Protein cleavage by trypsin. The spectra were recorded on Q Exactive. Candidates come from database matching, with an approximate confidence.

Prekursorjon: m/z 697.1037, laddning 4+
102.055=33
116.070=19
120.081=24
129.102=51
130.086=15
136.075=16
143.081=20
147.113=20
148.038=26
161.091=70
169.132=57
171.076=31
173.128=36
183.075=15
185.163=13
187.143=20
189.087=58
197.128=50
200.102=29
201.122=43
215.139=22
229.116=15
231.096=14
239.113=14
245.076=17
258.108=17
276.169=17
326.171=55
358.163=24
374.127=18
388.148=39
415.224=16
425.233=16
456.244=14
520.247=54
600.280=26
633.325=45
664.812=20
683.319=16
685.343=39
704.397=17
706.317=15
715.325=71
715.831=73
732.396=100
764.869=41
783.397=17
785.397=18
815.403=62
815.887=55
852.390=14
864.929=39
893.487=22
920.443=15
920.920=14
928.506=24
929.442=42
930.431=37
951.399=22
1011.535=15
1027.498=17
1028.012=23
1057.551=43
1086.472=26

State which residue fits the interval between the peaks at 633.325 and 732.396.
Gap: 99.071 | Match: valine (V) | Residue mass: 99.068

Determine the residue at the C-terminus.
Lysine [K].

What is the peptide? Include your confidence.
{"FKDEIVPVEVTVTEIGEDHKPM[Oxidation]EK": "secure"}

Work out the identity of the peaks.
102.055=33 immonium E
116.070=19 unknown
120.081=24 immonium F
129.102=51 y1-H2O+
130.086=15 y1-NH3+
136.075=16 unknown
143.081=20 unknown
147.113=20 y1+
148.038=26 unknown
161.091=70 unknown
169.132=57 VP-CO internal
171.076=31 unknown
173.128=36 VT-CO internal
183.075=15 unknown
185.163=13 unknown
187.143=20 unknown
189.087=58 unknown
197.128=50 VP internal
200.102=29 unknown
201.122=43 VT internal
215.139=22 unknown
229.116=15 VE internal
231.096=14 TE internal
239.113=14 unknown
245.076=17 DE internal
258.108=17 unknown
276.169=17 b2+
326.171=55 PVE internal
358.163=24 DEI internal
374.127=18 unknown
388.148=39 unknown
415.224=16 b7++
425.233=16 unknown
456.244=14 b8-NH3++
520.247=54 b4+
600.280=26 y10++
633.325=45 b5+
664.812=20 y11++
683.319=16 unknown
685.343=39 y18+++
704.397=17 a6+
706.317=15 y12-H2O++
715.325=71 y12++
715.831=73 y12++ M+1
732.396=100 b6+
764.869=41 y13++
783.397=17 y14-CH4SO++
785.397=18 y6+
815.403=62 y14++
815.887=55 unknown
852.390=14 unknown
864.929=39 y15++
893.487=22 unknown
920.443=15 y16-H2O++
920.920=14 y16-NH3++
928.506=24 b8+
929.442=42 y16++
930.431=37 unknown
951.399=22 unknown
1011.535=15 unknown
1027.498=17 y18++
1028.012=23 unknown
1057.551=43 b9+
1086.472=26 y9+

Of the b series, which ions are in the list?
b2, b4, b5, b6, b7, b8 and b9.

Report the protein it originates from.
3-ketoacyl-CoA thiolase (fadA, O32177), residues 185 to 208.

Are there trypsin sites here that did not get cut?
1; cleavage was missed after K2.